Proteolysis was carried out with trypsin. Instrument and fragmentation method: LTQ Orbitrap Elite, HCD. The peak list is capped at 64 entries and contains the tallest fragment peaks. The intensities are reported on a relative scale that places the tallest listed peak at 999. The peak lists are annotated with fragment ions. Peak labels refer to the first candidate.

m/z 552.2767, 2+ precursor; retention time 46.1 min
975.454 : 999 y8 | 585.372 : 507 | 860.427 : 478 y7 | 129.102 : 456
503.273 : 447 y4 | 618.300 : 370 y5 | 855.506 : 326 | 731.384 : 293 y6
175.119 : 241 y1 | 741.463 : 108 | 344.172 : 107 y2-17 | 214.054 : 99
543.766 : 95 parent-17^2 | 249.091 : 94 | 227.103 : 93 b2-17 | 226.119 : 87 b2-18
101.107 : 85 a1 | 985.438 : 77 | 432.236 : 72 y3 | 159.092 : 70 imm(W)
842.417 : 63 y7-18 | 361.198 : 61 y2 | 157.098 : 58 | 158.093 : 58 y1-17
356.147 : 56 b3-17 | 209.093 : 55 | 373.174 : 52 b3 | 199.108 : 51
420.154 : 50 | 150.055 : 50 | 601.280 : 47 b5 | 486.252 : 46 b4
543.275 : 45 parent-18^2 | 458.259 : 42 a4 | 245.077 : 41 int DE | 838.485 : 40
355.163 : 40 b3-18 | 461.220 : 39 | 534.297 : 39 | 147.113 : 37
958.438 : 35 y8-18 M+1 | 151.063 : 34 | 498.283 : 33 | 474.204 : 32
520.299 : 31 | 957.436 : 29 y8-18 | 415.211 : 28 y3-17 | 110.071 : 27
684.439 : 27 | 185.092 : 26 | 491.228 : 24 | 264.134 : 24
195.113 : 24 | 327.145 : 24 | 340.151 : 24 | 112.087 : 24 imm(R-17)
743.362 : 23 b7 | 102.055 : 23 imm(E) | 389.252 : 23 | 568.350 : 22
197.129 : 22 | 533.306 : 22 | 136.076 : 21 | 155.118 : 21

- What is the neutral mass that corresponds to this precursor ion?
  Multiplying (m/z − 1.00728) by 2 gives a neutral mass of 1102.539 Da.

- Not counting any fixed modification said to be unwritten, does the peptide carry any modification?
  No, none to report.

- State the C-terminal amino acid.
  Arginine, R.

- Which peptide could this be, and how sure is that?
  KDELDAAWR
Estimated confidence: 0.99

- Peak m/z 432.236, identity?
  That peak, m/z 432.236, is y3: the last 3 residues (AWR), charge 1+.

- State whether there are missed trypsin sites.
  1 altogether: after K1.

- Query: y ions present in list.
  y1, y2, y3, y4, y5, y6, y7 and y8.

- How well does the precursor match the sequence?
  theoretical_mz=552.2776; error=-1.7 ppm.